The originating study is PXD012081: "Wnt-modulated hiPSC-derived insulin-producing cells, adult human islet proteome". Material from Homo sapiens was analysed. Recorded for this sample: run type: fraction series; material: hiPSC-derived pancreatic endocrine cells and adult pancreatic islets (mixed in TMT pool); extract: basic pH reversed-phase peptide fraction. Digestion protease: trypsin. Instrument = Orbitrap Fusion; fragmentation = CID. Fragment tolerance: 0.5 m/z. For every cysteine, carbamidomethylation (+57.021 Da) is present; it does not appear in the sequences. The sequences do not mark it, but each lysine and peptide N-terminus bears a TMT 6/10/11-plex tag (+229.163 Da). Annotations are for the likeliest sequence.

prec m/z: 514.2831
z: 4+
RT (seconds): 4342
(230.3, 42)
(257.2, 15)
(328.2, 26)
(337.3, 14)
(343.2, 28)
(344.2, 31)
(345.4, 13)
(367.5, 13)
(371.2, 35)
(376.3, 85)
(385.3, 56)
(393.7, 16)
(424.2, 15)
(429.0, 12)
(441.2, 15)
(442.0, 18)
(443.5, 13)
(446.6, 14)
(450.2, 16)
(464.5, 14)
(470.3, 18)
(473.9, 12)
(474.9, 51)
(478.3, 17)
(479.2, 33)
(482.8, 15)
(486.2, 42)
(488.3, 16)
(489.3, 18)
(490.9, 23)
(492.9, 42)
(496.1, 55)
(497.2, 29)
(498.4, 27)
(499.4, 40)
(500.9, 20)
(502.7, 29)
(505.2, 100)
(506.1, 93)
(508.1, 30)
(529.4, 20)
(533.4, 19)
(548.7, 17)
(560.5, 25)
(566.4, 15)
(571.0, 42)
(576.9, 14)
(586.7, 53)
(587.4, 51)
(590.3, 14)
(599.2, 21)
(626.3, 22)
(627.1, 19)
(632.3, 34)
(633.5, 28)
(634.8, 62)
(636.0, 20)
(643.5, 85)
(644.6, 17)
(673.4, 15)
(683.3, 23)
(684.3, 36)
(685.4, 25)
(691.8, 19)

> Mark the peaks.
376.3 = y1 +K, 673.4 = y3 +CH, 529.4 = y7^2+, 586.7 = y8^2+ +D, 643.5 = y9^2+ +L, 571.0 = y13^3+, 632.3 = b4, 385.3 = b5^2+ +H, 442.0 = b6^2+ +L, 499.4 = b7^2+ +D, 548.7 = b8^2+ +V, 599.2 = b9^2+ +T, 634.8 = b10^2+ +A

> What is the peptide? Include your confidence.
DISSHLDVTALCHK
Certainty: very strong
Alternative assignments: none in contention

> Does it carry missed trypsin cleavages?
Missed cleavages: none.